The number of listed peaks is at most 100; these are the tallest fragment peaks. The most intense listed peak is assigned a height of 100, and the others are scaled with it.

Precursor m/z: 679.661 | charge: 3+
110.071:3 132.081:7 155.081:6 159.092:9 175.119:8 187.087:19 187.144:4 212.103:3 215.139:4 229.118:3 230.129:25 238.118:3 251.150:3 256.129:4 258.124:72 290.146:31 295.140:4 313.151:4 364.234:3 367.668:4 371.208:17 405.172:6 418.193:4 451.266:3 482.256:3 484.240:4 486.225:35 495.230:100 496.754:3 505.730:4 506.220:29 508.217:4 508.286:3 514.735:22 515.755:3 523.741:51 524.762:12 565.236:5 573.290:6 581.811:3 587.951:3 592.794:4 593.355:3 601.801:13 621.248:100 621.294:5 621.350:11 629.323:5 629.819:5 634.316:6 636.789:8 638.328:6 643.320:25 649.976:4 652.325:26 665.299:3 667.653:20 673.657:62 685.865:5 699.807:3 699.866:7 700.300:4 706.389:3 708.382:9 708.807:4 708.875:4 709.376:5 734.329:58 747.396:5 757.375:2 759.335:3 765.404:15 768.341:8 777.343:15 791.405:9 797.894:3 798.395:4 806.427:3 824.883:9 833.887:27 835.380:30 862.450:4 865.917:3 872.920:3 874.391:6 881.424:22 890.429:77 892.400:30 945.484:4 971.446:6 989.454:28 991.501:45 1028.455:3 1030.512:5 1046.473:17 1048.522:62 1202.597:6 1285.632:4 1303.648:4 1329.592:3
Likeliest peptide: AWLLHSGPEGPGTLDTDDR, 99%
PTMs: none; Calculated mass: 2035.9599 Da; Cleavages seen: 17 of 18; Precursor neutral mass: 2035.961 Da; Order taken from the database: A1-W2
Fragment assignments:
110.071	imm. H
155.081	int GP
159.092	imm. W
175.119	y(1)
187.144	int TL-CO
212.103	int GPG
215.139	int TL
229.118	int LD
230.129	a(2)
238.118	int PGT-H2O
251.150	int LH
256.129	int PGT
258.124	b(2)
290.146	y(2)
313.151	int GPGT
364.234	int LLH
367.668	y(6)^2+
371.208	b(3)
405.172	y(3)
418.193	y(7)^2+
451.266	int LLHS
484.240	int PGTLD
486.225	y(9)-H2O^2+
495.230	y(9)^2+
506.220	y(4)
514.735	y(10)-H2O^2+
515.755	b(10)-H2O^2+
523.741	y(10)^2+
524.762	b(10)^2+
573.290	b(11)^2+
592.794	b(12)-H2O^2+
593.355	a(5)
601.801	b(12)^2+
621.248	y(5)
621.350	b(5)
636.789	y(12)^2+
643.320	b(13)-H2O^2+
652.325	b(13)^2+
665.299	y(13)^2+
673.657	prec-H2O^3+
699.807	y(14)-H2O^2+
699.866	b(14)-H2O^2+
700.300	y(14)-NH3^2+
708.382	b(6)
734.329	y(6)
747.396	b(7)-H2O
757.375	b(15)-H2O^2+
765.404	b(7)
768.341	y(15)-H2O^2+
777.343	y(15)^2+
824.883	y(16)-H2O^2+
833.887	y(16)^2+
835.380	y(7)
862.450	b(8)
874.391	y(8)-H2O
881.424	y(17)-H2O^2+
890.429	y(17)^2+
892.400	y(8)
971.446	y(9)-H2O
989.454	y(9)
991.501	b(9)
1028.455	y(10)-H2O
1030.512	b(10)-H2O
1046.473	y(10)
1048.522	b(10)
1202.597	b(12)
1285.632	b(13)-H2O
1303.648	b(13)
1329.592	y(13)

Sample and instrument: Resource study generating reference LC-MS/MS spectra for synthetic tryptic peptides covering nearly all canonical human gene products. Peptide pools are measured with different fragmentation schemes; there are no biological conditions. Experimental condition: run type: standard. Precursor fragmentation: HCD. These are synthetic peptides, not a digest.